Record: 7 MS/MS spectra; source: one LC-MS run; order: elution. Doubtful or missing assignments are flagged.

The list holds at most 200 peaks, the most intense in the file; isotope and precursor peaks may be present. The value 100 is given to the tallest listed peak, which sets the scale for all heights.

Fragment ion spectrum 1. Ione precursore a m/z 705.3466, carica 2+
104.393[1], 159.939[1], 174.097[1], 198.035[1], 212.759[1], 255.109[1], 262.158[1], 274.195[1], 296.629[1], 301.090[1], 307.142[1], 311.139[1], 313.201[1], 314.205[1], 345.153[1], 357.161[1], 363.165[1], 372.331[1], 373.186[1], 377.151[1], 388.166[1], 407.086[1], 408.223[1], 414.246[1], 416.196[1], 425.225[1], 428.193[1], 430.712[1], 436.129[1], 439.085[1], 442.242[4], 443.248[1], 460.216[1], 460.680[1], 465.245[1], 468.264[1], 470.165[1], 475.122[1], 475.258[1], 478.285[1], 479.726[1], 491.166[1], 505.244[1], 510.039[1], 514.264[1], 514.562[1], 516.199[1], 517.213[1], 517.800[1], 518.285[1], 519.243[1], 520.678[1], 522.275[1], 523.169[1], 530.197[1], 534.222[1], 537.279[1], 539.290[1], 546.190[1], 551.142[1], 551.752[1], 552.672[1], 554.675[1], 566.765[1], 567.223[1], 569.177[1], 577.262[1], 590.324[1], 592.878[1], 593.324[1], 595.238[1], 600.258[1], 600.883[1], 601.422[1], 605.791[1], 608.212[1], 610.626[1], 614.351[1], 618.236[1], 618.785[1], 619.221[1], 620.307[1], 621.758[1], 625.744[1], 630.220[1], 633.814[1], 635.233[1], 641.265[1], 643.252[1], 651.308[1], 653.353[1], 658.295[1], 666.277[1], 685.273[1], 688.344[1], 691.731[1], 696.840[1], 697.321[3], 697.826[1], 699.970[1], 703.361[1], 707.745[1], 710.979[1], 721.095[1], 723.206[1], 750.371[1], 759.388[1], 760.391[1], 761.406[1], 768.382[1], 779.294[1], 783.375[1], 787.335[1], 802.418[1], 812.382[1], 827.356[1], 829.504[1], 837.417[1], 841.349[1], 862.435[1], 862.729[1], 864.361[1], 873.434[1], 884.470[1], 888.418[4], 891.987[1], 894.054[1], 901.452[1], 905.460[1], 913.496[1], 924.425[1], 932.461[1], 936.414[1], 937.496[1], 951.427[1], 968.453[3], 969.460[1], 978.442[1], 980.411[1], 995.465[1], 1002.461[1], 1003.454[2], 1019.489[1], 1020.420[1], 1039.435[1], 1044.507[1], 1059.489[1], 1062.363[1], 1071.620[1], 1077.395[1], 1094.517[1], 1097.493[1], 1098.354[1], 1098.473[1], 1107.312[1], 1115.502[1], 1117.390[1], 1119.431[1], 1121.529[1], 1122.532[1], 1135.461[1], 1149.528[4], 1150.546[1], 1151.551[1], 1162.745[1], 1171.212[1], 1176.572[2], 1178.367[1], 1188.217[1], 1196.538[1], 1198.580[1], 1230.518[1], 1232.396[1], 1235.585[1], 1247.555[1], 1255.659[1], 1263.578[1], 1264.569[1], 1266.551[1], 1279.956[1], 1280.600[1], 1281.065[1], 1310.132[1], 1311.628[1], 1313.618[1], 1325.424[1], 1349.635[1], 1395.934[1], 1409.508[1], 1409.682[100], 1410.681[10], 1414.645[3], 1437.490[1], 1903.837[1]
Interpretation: [+57.0215]-RVEPYGENFNK
ID confidence: very low, 30%
Lower-ranked matches: anything else [medium, 70%]
Labelled peaks: precursor 1409.68, precursor iso1 1410.68, b9 1149.53, b3 442.24, b7 888.42, y8 968.45, b6 759.39, y9 1097.49, b8 1002.46, b2 313.20, y5 651.31, b6 iso1 760.39, b9-NH3 2+ 566.77, precursor-NH3 2+ 696.84, y10 1196.54, y4-NH3 505.24, y3 408.22, b3 iso1 443.25, y4 522.28, a3 414.25, b4 539.29, b10 1263.58, a10 1235.59, y8-NH3 951.43, y8 iso1 969.46, b2 iso1 314.21

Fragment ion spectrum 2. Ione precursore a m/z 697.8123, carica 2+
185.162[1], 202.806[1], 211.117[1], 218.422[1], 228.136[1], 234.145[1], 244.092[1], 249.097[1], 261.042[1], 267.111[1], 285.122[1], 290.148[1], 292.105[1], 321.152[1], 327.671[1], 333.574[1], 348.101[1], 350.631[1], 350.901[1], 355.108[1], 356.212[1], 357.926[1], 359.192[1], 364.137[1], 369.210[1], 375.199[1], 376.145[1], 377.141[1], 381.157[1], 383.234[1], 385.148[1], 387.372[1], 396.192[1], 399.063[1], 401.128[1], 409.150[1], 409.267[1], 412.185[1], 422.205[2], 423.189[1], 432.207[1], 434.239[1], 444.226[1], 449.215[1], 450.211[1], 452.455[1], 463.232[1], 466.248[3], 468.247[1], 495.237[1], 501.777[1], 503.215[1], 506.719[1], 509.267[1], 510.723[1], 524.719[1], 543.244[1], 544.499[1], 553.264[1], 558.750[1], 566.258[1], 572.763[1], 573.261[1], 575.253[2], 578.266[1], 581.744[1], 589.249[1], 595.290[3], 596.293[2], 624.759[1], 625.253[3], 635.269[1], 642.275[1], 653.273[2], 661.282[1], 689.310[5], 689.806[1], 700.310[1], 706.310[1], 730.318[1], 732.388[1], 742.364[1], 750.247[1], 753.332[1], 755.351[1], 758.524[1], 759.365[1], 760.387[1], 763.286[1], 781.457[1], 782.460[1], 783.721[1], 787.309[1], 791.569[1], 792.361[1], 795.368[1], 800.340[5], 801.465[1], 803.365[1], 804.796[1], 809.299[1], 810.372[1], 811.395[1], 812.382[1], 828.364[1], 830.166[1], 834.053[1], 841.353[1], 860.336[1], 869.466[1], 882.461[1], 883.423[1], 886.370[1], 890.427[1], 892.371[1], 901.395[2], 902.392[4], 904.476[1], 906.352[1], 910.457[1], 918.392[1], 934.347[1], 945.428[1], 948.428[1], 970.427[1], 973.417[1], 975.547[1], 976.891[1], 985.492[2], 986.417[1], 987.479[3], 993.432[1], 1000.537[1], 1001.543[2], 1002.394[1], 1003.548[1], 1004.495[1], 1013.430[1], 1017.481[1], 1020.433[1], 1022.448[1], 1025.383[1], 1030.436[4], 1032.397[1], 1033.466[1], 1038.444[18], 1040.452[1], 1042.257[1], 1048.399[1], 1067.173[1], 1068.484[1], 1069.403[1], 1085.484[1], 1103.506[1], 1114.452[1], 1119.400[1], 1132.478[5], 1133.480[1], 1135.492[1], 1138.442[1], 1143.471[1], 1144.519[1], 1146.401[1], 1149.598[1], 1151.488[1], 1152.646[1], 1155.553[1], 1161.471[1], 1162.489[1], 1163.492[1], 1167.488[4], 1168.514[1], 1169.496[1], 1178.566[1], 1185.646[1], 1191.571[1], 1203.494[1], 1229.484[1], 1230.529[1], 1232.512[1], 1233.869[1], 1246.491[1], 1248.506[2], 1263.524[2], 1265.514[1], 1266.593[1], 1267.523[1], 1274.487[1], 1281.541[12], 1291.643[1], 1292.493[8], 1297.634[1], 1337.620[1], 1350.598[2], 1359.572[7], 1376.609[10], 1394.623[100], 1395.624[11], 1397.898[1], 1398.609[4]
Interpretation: LNEHTFC[+57.0215]AGMSK
ID confidence: high, 99%
Lower-ranked matches: n/a
Theoretical neutral mass: 1393.6119 Da
Matched intensity: 60%
Bonds covered: 11 of 11
Labelled peaks: precursor 1394.62, y9 1038.44, y11 1281.54, precursor iso1 1395.62, y7 800.34, b9 1030.44, y10 1167.49, b7 902.39, b5 595.29, y4 422.21, y11-H2O 1263.52, b5 iso1 596.29, y6 653.27, b11 1248.51, y8 901.40, a10 1133.48, b8 973.42, b11 2+ 624.76, int. TFC[+57.0215] 409.15, y6-H2O 635.27, y2 234.15, y9-H2O 2+ 510.72, a8 945.43, b10-H2O 1143.47, b9-H2O 2+ 506.72, y9-H2O 1020.43, b10 1161.47, b2 228.14

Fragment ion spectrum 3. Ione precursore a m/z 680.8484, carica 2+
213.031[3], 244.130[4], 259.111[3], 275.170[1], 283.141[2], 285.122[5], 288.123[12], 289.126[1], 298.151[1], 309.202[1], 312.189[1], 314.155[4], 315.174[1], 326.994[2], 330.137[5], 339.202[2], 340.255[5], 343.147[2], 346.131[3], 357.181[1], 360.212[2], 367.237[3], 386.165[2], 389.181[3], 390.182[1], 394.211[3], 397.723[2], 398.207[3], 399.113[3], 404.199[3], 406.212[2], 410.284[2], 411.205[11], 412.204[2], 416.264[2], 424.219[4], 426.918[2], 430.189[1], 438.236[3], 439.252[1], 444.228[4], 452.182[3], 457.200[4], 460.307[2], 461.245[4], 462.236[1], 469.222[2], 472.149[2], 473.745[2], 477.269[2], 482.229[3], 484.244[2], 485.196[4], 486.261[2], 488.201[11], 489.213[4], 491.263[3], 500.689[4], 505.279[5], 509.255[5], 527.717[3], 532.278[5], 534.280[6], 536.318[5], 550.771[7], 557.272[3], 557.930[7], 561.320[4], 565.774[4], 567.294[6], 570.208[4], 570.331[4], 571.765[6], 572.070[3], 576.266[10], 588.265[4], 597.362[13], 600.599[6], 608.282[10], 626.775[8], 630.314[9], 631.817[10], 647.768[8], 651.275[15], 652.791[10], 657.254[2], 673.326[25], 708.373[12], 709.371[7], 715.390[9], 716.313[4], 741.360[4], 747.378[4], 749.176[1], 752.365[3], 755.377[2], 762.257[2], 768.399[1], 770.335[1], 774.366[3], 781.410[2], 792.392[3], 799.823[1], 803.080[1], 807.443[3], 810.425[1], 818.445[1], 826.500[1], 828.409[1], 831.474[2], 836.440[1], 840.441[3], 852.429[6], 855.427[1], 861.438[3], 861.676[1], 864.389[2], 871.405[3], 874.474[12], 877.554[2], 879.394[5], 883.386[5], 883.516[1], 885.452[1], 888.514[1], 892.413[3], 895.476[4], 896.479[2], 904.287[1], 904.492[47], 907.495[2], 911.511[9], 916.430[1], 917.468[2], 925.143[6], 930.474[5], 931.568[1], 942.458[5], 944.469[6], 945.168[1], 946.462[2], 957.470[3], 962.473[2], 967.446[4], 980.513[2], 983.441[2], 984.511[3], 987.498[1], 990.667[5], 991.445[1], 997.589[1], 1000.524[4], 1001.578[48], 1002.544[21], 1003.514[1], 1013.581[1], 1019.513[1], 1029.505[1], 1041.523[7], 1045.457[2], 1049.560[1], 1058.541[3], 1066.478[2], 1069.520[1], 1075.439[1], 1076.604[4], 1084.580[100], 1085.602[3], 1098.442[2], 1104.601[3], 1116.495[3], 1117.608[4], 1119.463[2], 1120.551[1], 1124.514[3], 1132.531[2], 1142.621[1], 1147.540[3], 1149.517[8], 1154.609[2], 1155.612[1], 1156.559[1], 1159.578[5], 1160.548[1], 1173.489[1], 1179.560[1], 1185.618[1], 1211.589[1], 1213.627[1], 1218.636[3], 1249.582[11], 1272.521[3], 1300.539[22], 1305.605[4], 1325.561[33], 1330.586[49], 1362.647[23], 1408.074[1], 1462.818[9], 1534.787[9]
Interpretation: EFT[-18.0106]PPVQAAYQK
ID confidence: medium, 80%
Lower-ranked matches: E[-18.0106]FTPPVQAAYQK [very low, 5%]
Labelled peaks (best match): y10 1084.58, y8 904.49, y6 708.37, y6 iso1 709.37, b8 852.43, y10-NH3 2+ 534.28, y9-NH3 984.51, y3 438.24, b2-H2O 259.11, y7 807.44, y4-H2O 491.26, y11-H2O 1213.63, y2 275.17

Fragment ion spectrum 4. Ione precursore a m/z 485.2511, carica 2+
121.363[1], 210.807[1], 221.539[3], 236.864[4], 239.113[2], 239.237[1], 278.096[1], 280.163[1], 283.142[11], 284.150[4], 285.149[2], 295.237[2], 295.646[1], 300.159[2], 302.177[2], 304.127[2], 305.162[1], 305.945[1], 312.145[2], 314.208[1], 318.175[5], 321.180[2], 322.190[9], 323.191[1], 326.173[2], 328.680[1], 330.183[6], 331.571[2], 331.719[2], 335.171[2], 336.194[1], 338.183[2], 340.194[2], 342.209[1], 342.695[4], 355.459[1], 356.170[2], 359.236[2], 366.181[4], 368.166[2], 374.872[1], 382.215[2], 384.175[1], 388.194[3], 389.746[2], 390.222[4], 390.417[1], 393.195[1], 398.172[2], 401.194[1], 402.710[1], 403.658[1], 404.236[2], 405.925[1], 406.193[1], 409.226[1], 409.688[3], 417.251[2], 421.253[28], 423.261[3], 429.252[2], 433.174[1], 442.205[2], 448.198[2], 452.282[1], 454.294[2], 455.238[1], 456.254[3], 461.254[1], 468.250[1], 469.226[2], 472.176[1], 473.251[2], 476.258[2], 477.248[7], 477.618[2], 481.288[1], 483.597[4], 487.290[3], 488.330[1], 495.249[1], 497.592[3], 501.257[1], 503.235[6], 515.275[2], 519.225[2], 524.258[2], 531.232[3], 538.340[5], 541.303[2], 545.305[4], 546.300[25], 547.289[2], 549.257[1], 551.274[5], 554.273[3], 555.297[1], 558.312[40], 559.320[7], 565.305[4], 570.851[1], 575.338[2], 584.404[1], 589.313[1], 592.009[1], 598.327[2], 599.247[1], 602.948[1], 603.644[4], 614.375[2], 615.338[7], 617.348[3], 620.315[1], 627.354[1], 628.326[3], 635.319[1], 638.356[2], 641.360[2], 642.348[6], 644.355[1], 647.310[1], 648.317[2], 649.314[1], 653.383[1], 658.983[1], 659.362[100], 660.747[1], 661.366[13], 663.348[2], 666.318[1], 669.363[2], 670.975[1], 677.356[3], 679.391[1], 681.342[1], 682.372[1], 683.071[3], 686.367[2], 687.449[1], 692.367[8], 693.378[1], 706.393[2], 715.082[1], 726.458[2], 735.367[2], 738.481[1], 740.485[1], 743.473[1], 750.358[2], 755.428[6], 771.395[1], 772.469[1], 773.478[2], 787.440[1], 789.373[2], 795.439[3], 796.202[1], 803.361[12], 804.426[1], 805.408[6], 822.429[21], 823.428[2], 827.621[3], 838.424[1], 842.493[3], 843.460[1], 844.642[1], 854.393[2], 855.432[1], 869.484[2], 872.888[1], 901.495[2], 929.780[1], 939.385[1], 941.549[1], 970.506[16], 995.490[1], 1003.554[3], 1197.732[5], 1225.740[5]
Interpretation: FYTHVFR
ID confidence: high, 98%
Lower-ranked matches: n/a
Theoretical neutral mass: 968.4868 Da
Matched intensity: 42%
Bonds covered: 5 of 6
Labelled peaks: y5 659.36, y4 558.31, y3 421.25, y6 822.43, a2 283.14, y2 322.19, y4 iso1 559.32, y6-NH3 805.41, y5-NH3 642.35, y5 2+ 330.18, b4-H2O 531.23, y3-NH3 404.24, y5-H2O 2+ 321.18, b5 648.32, y5-H2O 641.36, y6 iso1 823.43, int. TH 239.11, int. THV 338.18, y6-H2O 804.43, y6-H2O 2+ 402.71, a5 620.32, y2-NH3 305.16, y2 iso1 323.19

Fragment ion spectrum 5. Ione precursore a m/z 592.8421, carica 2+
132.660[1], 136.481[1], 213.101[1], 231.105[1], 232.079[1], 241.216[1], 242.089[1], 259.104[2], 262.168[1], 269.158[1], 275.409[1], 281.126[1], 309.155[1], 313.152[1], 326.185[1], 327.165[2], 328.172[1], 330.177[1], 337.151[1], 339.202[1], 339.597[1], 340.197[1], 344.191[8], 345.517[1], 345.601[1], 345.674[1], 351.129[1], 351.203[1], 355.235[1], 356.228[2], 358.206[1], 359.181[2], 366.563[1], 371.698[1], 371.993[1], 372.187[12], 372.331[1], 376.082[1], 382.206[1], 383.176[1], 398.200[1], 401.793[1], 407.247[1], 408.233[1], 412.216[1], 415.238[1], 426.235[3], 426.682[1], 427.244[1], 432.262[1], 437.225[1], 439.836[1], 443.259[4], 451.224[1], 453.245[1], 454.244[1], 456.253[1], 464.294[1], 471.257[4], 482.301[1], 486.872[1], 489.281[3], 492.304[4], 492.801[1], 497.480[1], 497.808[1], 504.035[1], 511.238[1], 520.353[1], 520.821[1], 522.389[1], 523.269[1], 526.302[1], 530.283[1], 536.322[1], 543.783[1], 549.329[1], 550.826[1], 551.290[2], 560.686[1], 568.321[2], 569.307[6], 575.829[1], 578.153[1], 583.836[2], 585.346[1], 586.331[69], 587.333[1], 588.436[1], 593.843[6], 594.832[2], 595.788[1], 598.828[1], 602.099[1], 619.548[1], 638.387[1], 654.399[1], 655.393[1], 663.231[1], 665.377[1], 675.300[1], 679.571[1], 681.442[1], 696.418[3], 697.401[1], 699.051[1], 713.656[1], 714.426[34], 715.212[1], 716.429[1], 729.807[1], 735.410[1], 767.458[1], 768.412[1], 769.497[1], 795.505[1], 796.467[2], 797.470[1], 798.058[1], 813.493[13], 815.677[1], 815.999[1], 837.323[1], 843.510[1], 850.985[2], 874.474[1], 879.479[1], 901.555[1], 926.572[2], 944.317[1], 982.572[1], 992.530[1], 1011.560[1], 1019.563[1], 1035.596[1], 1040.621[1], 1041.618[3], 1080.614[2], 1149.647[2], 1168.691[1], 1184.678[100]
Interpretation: SGGGLVKPGGSLR
ID confidence: high, 99%
Lower-ranked matches: n/a
Theoretical neutral mass: 1183.6673 Da
Matched intensity: 78%
Bonds covered: 8 of 12
Labelled peaks: precursor 1184.68, y6 586.33, y7 714.43, y8 813.49, b5 372.19, a5 344.19, y6-NH3 569.31, y10 2+ 492.30, b6 471.26, a6 443.26, y7-H2O 696.42, y5 489.28, precursor-H2O 2+ 583.84, b4 259.10, y8-NH3 796.47, y9 926.57, y6-H2O 568.32, y12-NH3 1080.61, y7-NH3 697.40, b6-H2O 453.25, y6 iso1 587.33, y8 2+ 407.25, y12 2+ 549.33, y8-NH3 iso1 797.47, b6-H2O iso1 454.24, int. PGGSL 412.22, int. KPGG 340.20, b9-H2O 735.41, y10 2+ iso1 492.80, y11 1040.62, y3-NH3 358.21

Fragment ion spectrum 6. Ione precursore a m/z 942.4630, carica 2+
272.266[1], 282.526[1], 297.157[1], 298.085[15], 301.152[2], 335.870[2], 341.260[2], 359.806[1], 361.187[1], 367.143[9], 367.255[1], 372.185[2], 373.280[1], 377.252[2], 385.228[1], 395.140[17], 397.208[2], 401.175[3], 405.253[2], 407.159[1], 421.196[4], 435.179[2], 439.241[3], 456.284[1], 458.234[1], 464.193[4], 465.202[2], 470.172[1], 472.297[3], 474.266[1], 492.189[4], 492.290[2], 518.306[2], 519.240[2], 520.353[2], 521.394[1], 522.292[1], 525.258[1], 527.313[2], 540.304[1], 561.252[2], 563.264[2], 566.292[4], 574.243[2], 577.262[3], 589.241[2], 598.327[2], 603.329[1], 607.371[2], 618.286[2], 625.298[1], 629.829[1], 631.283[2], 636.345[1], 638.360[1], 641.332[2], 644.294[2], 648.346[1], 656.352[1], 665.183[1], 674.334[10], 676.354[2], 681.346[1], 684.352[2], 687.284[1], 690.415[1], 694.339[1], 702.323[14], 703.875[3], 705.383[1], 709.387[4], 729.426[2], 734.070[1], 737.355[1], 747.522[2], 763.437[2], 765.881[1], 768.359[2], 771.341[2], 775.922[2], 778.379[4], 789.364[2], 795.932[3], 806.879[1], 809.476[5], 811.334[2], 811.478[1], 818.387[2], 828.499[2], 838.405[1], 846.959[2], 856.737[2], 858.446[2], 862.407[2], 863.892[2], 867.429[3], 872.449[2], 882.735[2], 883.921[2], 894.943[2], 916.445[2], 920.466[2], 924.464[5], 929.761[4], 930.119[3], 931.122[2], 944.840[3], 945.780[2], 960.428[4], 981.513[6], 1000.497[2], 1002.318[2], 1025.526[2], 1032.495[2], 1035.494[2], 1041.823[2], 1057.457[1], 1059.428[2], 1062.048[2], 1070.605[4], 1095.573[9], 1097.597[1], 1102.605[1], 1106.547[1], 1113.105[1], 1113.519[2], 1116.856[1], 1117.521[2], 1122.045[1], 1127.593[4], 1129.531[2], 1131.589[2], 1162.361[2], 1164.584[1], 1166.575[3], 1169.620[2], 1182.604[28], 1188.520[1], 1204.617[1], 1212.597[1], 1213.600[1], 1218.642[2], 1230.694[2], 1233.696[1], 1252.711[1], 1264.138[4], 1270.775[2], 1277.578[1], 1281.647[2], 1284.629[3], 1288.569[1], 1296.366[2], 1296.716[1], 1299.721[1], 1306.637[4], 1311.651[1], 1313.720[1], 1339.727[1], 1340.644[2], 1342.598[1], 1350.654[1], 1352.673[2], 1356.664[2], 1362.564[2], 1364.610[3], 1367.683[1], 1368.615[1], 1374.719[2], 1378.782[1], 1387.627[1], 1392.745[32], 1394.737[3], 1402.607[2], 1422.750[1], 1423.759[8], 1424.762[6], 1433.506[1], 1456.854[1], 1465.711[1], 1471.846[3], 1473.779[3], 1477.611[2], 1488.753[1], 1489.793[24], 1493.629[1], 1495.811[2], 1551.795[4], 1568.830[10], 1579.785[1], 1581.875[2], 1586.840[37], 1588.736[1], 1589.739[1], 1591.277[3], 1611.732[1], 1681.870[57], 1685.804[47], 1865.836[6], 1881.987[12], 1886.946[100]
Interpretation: C[+39.9949]GPPPPISNGDTTSFLLK
ID confidence: medium, 70%
Lower-ranked matches: anything else [very low, 30%]
Labelled peaks: y15 1586.84, y13 1392.75, y11 1182.60, y14 1489.79, b4 395.14, b3 298.09, b7 702.32, a7 674.33, y15-H2O 1568.83, y10 1095.57, a4 367.14, y9 981.51, y7 809.48, a5 464.19, int. PPISNG 566.29, b10 960.43, b5 492.19, y13-H2O 1374.72, a6 561.25, int. ISNG 372.19, y5 607.37, b8-H2O 771.34, b8 789.36, b6 589.24, y4 520.35, b11-H2O 1057.46, y11-H2O 1164.58, y12 2+ 648.35, y3 373.28, b15-H2O 1493.63, y6-H2O 690.42

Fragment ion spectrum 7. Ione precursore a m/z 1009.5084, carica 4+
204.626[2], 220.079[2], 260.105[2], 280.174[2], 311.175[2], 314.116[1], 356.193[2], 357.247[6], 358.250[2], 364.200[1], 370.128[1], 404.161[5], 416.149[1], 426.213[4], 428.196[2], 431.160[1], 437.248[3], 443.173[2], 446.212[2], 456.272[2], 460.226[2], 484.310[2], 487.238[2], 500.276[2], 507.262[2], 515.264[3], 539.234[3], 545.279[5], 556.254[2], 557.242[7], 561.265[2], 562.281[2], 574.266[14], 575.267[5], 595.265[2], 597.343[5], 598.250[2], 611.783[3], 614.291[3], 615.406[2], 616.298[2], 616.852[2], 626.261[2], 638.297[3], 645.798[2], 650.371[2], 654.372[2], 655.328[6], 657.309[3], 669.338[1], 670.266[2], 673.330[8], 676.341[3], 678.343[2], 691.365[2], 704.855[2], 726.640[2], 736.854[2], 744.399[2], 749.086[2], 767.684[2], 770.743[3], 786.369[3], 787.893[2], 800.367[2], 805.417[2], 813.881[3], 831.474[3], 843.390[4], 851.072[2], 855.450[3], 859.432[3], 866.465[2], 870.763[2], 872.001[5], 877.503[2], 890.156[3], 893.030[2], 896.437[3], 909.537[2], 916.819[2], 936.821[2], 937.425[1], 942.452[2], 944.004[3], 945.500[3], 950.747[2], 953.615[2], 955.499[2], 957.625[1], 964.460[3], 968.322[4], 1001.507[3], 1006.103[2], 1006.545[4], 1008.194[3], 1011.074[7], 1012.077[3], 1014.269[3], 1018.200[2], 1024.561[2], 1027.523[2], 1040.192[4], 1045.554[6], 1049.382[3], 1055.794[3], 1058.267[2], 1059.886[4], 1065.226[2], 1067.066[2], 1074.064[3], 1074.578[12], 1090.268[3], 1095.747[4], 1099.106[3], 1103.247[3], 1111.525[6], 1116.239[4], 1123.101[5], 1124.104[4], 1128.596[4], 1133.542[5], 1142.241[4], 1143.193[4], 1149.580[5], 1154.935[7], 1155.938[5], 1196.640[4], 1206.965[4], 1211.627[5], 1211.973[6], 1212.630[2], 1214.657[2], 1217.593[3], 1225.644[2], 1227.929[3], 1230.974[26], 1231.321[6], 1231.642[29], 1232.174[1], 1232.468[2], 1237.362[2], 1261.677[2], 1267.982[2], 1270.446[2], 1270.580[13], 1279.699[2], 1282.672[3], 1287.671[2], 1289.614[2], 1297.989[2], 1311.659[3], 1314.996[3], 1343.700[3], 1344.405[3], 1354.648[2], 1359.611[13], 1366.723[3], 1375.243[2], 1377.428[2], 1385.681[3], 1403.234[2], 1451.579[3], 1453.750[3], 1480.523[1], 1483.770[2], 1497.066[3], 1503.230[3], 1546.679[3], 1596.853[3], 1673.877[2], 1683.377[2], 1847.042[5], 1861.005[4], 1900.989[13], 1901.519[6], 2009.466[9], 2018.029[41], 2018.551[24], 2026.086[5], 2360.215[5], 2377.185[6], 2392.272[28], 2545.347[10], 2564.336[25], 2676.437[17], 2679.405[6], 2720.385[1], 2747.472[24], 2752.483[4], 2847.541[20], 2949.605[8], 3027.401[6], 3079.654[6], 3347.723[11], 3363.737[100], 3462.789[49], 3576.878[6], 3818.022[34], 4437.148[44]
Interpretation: unknown

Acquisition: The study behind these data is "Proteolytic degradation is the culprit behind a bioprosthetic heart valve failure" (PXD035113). The sample was prepared from Homo sapiens. Proteins were digested with trypsin. The instrument was maXis.